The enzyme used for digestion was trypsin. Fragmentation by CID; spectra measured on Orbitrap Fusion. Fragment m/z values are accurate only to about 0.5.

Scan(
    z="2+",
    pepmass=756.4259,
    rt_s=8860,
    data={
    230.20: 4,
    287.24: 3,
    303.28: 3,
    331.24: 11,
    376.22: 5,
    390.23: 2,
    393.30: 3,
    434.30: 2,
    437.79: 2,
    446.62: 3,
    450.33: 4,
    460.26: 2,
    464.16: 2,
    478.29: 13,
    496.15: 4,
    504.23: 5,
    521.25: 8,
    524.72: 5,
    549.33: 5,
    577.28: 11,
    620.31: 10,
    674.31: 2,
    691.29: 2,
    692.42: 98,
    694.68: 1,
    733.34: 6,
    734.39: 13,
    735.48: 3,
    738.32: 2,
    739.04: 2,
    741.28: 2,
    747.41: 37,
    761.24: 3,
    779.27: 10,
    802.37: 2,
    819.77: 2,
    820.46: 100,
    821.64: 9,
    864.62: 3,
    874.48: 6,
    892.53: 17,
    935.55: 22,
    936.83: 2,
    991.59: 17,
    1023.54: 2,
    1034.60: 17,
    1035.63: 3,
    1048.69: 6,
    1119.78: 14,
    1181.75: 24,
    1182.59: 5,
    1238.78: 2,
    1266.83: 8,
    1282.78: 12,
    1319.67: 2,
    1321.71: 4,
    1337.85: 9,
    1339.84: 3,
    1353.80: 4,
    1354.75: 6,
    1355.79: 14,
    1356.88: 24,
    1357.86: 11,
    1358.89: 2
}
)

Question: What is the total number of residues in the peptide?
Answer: Its length is 12 residues.

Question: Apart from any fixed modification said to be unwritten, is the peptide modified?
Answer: Yes, the peptide is modified: a TMT 6/10/11-plex tag on the N-terminus.

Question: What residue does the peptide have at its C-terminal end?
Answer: Residue: arginine (R).

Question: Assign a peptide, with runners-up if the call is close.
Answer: [+229.1629]-TFVDSIVGAFAR (confidence 99%)

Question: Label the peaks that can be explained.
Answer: [(393.30, "y3"), (521.25, "y5"), (620.31, "y6"), (733.34, "y7"), (820.46, "y8"), (935.55, "y9"), (1034.60, "y10"), (1181.75, "y11"), (331.24, "b1"), (478.29, "b2"), (577.28, "b3"), (692.42, "b4"), (779.27, "b5"), (892.53, "b6"), (991.59, "b7"), (1048.69, "b8"), (1119.78, "b9"), (1266.83, "b10"), (1337.85, "b11"), (376.22, "y3-NH3"), (504.23, "y5-NH3"), (460.26, "b2-H2O"), (674.31, "b4-H2O"), (761.24, "b5-H2O"), (874.48, "b6-H2O"), (1319.67, "b11-H2O"), (303.28, "a1"), (450.33, "a2"), (549.33, "a3"), (864.62, "a6"), (747.41, "precursor-H2O++"), (821.64, "y8 isotope"), (1035.63, "y10 isotope"), (1182.59, "y11 isotope")]

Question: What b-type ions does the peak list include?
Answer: b1, b2, b3, b4, b5, b6, b7, b8, b9, b10 and b11.

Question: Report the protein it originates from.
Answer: methionine--tRNA ligase (PAPYR_783, A0ABQ8UUG6), residues 1087 to 1098.